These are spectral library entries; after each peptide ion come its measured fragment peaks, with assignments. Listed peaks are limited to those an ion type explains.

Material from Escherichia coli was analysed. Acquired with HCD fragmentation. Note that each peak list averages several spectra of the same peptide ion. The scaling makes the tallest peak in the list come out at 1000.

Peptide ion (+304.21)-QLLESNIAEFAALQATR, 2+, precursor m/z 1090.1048
(175.121,312) [y1]
(305.212,200) [tag ion]
(405.277,118) [a1]
(433.273,1000) [b1]
(518.363,130) [a2]
(546.357,400) [b2]
(659.451,171) [b3]
(788.484,138) [b4]
(877.501,139) [y8]
(989.567,147) [b6]
(1077.580,185) [y10]
(1081.598,137) [prec-NH3++]
(1304.694,90) [y12]
(1391.741,246) [y13]
(1633.866,258) [y15]
(1746.947,268) [y16]
Match confidence: secure